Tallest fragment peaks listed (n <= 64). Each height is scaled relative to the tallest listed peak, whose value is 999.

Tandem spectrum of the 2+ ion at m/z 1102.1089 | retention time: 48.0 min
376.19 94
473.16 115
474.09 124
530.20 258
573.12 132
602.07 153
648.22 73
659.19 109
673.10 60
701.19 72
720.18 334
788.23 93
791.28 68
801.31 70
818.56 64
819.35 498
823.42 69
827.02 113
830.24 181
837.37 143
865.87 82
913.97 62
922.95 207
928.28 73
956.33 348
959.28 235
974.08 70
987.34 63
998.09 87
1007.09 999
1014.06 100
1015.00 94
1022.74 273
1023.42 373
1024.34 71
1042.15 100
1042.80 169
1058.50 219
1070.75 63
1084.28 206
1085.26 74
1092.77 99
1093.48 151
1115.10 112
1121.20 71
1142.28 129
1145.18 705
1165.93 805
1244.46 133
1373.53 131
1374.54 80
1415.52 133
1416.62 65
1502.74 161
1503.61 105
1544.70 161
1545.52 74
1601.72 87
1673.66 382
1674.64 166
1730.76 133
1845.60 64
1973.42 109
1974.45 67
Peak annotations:
b(10)+ 1673.66
y(3)+ 530.20
b(6)+ 959.28
b(7)+ 1058.50
y(12)++ 922.95
b(5)+ 830.24
b(10)+ iso1 1674.64
y(9)+ 1502.74
b(9)+ 1544.70
b(3)+ 602.07
b(10)++ 837.37
y(7)+ 1244.46
y(11)+ or b(11)+ 1730.76
b(8)+ 1415.52
y(6)++ 573.12
y(8)+ 1373.53
y(2)+ or b(2)+ 473.16
y(4)+ 659.19
y(9)+ iso1 1503.61
precursor-H2O++ 1092.77
y(1)+ 376.19
y(5)+ 788.23
y(10)+ 1601.72
y(11)++ or b(11)++ 865.87
y(8)+ iso1 1374.54
b(9)+ iso1 1545.52
b(4)+ 701.19
y(10)++ 801.31
b(8)+ iso1 1416.62
y(12)-H2O++ 913.97
a(4)+ 673.10
Best hit: [+229.1629]-ENEVEEVK[+229.1629]EEGPK[+229.1629] - 99%
Formula: C87[13C]12H162N19[15N]3O33
Matched intensity: 38%
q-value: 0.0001
Protein match: SERPINE1 mRNA-binding protein 1 (SERBP1, Q8NC51)
Position in protein: 274-286

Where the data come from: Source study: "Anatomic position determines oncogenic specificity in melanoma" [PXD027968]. The sample originates from Homo sapiens. Protein cleavage by trypsin. The instrument in this experiment was Orbitrap Fusion Lumos; ions were fragmented by CID. Fragments were measured at unit resolution, so match them within 0.5 m/z.